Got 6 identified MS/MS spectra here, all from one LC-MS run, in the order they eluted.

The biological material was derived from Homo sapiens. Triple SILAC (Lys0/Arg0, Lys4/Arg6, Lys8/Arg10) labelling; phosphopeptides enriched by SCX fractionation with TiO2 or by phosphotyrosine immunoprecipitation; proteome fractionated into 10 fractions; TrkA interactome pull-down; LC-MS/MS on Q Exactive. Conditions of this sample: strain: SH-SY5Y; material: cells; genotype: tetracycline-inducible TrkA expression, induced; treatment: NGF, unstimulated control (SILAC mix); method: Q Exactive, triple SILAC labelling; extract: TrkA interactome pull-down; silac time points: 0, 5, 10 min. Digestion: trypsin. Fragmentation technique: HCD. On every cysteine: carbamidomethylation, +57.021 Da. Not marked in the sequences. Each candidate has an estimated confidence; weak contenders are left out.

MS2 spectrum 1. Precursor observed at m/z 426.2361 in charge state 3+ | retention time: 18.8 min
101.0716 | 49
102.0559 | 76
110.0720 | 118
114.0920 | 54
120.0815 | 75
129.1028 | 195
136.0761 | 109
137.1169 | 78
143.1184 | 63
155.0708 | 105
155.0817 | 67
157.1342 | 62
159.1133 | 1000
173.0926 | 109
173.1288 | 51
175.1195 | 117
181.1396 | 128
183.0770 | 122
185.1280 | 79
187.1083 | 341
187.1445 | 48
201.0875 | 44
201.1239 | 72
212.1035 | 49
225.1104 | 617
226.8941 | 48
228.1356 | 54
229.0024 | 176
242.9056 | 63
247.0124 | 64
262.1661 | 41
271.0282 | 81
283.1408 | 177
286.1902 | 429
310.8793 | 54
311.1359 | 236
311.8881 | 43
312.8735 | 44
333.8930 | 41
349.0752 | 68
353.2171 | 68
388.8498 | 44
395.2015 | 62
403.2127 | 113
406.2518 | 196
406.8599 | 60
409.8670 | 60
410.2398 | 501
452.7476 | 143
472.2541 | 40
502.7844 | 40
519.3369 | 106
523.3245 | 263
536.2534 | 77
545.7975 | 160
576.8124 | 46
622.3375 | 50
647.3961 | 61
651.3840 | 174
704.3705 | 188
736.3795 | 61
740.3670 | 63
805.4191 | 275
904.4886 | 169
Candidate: SVSVVTGSEQKR
Estimated confidence: fairly confident, 90%
Theoretical neutral mass: 1275.6783 Da
Mass error: +6.4 ppm
Neutral mass: 1275.686 Da
Explained peaks: 101.07 [Q immonium] | 102.06 [E immonium] | 159.11 [a2] | 175.12 [y1] | 187.11 [b2] | 286.19 [y2-17] | 403.21 [y7(2+)] | 452.75 [y8(2+)] | 545.80 [y10(2+)] | 704.37 [y6] | 805.42 [y7] | 904.49 [y8]

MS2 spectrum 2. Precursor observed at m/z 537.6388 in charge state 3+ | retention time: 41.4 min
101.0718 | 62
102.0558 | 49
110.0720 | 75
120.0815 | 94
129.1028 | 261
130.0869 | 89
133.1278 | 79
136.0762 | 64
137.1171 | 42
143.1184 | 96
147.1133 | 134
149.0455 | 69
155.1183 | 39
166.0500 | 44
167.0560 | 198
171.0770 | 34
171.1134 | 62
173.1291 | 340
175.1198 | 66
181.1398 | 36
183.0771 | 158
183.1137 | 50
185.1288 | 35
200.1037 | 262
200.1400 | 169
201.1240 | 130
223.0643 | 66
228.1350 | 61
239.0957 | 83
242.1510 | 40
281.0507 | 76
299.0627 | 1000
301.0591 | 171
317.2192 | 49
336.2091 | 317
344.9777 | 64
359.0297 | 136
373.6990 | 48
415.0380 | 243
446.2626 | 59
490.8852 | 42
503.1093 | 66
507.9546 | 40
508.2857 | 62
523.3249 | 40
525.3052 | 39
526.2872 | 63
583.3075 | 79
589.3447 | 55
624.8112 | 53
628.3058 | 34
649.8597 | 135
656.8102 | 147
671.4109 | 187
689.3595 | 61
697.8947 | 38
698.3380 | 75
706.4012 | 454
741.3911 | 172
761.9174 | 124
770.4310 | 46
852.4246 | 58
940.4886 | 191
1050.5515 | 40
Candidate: AQINIREDPKEGIK
Estimated confidence: confident, 99%
Theoretical neutral mass: 1609.8788 Da
Mass error: +9.8 ppm
Neutral mass: 1609.895 Da
Explained peaks: 101.07 [Q immonium] | 102.06 [E immonium] | 129.10 [y1-18] | 130.09 [y1-17] | 147.11 [y1] | 183.08 [b2-17] | 200.10 [b2] | 317.22 [y3] | 336.21 [y6(2+)] | 446.26 [y4] | 525.31 [internal-PKEGI] | 649.86 [y11(2+)] | 671.41 [y6] | 697.89 [y12-17(2+)] | 706.40 [y12(2+)] | 761.92 [y13-17(2+)] | 770.43 [y13(2+)] | 940.49 [b8]

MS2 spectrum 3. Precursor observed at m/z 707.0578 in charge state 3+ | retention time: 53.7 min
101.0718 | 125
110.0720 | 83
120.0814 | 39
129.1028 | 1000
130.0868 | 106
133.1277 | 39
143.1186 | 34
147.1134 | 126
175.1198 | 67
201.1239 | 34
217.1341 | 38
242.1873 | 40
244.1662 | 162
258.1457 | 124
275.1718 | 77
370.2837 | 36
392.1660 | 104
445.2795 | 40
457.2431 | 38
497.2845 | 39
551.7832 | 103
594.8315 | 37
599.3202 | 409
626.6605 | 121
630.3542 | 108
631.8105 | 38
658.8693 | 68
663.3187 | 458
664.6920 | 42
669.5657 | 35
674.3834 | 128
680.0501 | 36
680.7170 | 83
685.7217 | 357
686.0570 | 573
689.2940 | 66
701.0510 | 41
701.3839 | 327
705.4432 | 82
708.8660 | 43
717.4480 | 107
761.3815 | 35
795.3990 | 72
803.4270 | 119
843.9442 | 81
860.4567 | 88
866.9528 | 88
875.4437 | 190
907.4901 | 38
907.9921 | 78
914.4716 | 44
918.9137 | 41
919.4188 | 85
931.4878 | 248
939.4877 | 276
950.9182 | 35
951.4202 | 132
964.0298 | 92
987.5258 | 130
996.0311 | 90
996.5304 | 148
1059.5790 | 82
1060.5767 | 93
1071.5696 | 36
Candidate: KLKEVM[Oxidation]DSLKQETQGLQK
Estimated confidence: confident, 99%
Theoretical neutral mass: 2118.1355 Da
Mass error: +7.6 ppm
Neutral mass: 2118.152 Da
Explained peaks: 101.07 [Q immonium] | 129.10 [y1-18] | 130.09 [y1-17] | 147.11 [y1] | 242.19 [b2] | 258.15 [y2-17] | 275.17 [y2] | 370.28 [b3] | 445.28 [y4] | 457.24 [y8-18(2+)] | 594.83 [b10(2+)] | 626.66 [y16(3+)] | 630.35 [y11(2+)] | 658.87 [b11(2+)] | 674.38 [y6] | 685.72 [prec-64(3+)] | 686.06 [prec-64(3+) M+1] | 701.05 [prec-18(3+)] | 701.38 [prec-17(3+)] | 761.38 [y13(2+)] | 803.43 [y7] | 860.46 [b7] | 875.44 [y15(2+)] | 907.49 [y16-64(2+)] | 907.99 [y16-64(2+) M+1] | 914.47 [y8-17] | 931.49 [y8] | 939.49 [y16(2+)] | 964.03 [y17-64(2+)] | 987.53 [y17-17(2+)] | 996.03 [y17(2+)] | 996.53 [y17(2+) M+1] | 1059.58 [y9] | 1060.58 [b9]

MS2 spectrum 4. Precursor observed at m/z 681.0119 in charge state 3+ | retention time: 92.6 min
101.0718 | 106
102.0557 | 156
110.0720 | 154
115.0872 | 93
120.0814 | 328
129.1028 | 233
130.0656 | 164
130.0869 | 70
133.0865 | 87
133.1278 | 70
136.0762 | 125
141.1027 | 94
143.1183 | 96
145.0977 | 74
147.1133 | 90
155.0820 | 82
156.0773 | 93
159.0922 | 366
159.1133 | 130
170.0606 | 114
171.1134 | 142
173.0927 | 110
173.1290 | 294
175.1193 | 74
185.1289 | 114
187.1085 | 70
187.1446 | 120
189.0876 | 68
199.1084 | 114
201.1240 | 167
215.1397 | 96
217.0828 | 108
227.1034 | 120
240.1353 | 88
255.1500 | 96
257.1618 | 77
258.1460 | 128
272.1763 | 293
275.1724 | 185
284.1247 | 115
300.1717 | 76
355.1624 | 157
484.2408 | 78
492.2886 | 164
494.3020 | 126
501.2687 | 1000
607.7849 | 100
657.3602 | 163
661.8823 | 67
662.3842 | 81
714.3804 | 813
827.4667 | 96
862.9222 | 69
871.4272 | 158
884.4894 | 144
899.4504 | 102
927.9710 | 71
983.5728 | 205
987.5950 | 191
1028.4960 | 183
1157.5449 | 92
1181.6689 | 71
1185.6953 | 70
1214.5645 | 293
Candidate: WLQRWEEEGLGGVPEQK
Estimated confidence: confident, 99%
Theoretical neutral mass: 2040.0065 Da
Mass error: +3.6 ppm
Neutral mass: 2040.014 Da
Explained peaks: 101.07 [Q immonium] | 102.06 [E immonium] | 129.10 [y1-18] | 130.09 [y1-17] | 143.12 [internal-GL-28] | 147.11 [y1] | 159.09 [W immonium] | 171.11 [internal-GL] | 199.11 [internal-PE-28] | 227.10 [internal-PE] | 257.16 [y2-18] | 258.15 [y2-17] | 272.18 [a2] | 275.17 [y2] | 300.17 [b2] | 355.16 [internal-PEQ] | 484.24 [y4-17] | 501.27 [y4] | 607.78 [b9(2+)] | 657.36 [y6] | 714.38 [y7] | 827.47 [y8] | 862.92 [y15-17(2+)] | 871.43 [y15(2+)] | 884.49 [y9] | 899.45 [b6] | 927.97 [y16(2+)] | 1028.50 [b7] | 1157.54 [b8] | 1214.56 [b9]

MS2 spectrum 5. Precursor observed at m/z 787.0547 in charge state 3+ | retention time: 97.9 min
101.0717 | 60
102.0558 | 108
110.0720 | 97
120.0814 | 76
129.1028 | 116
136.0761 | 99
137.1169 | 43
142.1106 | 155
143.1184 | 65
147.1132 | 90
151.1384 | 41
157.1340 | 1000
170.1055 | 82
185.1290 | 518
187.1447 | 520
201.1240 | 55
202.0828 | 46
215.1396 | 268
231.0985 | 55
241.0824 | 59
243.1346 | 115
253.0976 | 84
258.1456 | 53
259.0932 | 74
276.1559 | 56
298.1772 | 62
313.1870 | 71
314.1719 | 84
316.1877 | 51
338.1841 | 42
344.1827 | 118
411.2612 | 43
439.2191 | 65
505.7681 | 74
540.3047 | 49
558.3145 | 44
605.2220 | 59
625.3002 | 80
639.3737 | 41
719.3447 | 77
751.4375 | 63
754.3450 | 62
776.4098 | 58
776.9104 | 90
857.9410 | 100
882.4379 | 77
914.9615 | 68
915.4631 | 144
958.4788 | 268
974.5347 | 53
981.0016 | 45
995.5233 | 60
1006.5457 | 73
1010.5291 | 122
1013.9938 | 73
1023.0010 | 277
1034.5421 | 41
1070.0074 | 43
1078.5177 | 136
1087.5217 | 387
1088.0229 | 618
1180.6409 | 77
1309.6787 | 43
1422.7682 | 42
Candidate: ALEESNYELEGKIKEWYEK at M+1
Estimated confidence: fairly confident, 90%
Theoretical neutral mass: 2357.1427 Da
Neutral mass: 2358.142 Da (M+1 peak)
Explained peaks: 102.06 [E immonium] | 129.10 [y1-18] | 136.08 [Y immonium] | 147.11 [y1] | 157.13 [a2] | 185.13 [b2] | 202.08 [internal-SN] | 215.14 [internal-LE-28] | 231.10 [internal-EE-28] | 241.08 [internal-EE-18] | 243.13 [internal-LE] | 258.15 [y2-18] | 259.09 [internal-EE] | 276.16 [y2] | 314.17 [b3] | 439.22 [y3] | 625.30 [y4] | 754.35 [y5] | 776.41 [y12(2+)] | 776.91 [y12(2+) M+1] | 857.94 [y13(2+)] | 882.44 [y6] | 914.96 [y14(2+)] | 915.46 [y14(2+) M+1] | 958.48 [y15(2+)] | 995.52 [y7] | 1013.99 [y16-18(2+)] | 1023.00 [y16(2+)] | 1078.52 [y17-18(2+)] | 1087.52 [y17(2+)] | 1088.02 [y17(2+) M+1] | 1180.64 [y9] | 1309.68 [y10] | 1422.77 [y11]

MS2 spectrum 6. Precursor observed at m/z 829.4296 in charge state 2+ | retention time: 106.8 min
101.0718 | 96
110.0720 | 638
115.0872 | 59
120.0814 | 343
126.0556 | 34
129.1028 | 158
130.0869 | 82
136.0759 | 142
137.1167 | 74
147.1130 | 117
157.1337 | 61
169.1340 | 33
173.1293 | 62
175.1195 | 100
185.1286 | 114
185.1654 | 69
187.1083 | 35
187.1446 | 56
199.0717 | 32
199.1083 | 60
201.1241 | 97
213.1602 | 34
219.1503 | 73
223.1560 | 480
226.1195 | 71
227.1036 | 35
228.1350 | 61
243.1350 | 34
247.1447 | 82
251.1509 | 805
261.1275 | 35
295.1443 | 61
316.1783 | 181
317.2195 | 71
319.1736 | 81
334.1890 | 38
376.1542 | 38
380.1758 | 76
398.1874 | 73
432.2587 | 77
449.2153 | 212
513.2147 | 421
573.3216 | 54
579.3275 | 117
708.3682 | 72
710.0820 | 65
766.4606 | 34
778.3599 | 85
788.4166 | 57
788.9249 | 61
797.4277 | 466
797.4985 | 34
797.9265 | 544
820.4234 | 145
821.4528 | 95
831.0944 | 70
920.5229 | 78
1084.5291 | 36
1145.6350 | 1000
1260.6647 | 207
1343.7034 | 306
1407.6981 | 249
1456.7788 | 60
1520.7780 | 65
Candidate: HLM[Oxidation]DPQVLEFLGSR
Estimated confidence: confident, 99%
Theoretical neutral mass: 1656.8294 Da
Mass error: +9.2 ppm
Neutral mass: 1656.845 Da
Explained peaks: 101.07 [Q immonium] | 110.07 [H immonium] | 120.08 [F immonium] | 175.12 [y1] | 185.17 [internal-VL-28] | 213.16 [internal-VL] | 223.16 [a2] | 226.12 [internal-PQ] | 228.14 [internal-QV] | 243.14 [internal-LE] | 251.15 [b2] | 261.13 [internal-LM[Oxidation]] | 319.17 [y3] | 334.19 [b3-64] | 376.15 [internal-LM[Oxidation]D] | 380.18 [b3-18] | 398.19 [b3] | 432.26 [y4] | 449.22 [b4-64] | 513.21 [b4] | 573.32 [y10(2+)] | 579.33 [y5] | 708.37 [y6] | 797.43 [prec-64(2+)] | 797.93 [prec-64(2+) M+1] | 820.42 [prec-18(2+)] | 821.45 [y7] | 920.52 [y8] | 1145.64 [y10] | 1260.66 [y11] | 1343.70 [y12-64] | 1407.70 [y12] | 1456.78 [y13-64] | 1520.78 [y13]